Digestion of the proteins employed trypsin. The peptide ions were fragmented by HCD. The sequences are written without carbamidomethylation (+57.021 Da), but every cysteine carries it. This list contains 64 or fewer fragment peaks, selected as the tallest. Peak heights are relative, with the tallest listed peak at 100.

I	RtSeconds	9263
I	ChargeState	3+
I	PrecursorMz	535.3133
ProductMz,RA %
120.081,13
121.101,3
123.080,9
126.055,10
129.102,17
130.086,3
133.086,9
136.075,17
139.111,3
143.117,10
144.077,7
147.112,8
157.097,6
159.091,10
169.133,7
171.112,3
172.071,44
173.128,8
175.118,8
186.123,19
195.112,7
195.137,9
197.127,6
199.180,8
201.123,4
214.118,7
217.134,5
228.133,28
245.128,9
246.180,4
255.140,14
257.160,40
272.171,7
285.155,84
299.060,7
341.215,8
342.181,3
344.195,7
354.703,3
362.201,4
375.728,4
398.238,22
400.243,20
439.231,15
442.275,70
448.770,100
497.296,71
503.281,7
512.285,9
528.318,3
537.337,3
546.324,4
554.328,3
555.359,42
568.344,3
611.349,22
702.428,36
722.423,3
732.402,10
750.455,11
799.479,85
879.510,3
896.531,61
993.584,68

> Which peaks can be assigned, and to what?
120.08  F immonium
143.12  int(LG-CO)
144.08  a(2)
169.13  int(VP-CO)
171.11  int(LG)
172.07  b(2)
175.12  y(1)
186.12  int(NV-CO)
195.11  int(PP)
197.13  int(VP)
214.12  int(NV)
217.13  int(PF-CO)
228.13  int(IN)
245.13  int(PF)
257.16  a(3)
272.17  y(2)
285.16  b(3)
341.22  int(LIN)
342.18  int(PPF)
398.24  b(4)
400.24  y(7)++
439.23  int(PPPF)
442.28  y(4)
448.77  y(8)++
497.30  y(9)++
512.29  b(5)
528.32  int(PFLGL)
555.36  y(5)
611.35  b(6)
702.43  y(6)
799.48  y(7)
879.51  y(8)-NH3
896.53  y(8)
993.58  y(9)

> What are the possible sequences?
[Carbamyl]-GALINVPPPFLGLPR
P(correct): 0.99

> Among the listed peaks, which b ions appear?
b2, b3, b4, b5 and b6.

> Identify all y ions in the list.
y1, y2, y4, y5, y6, y7, y8 and y9.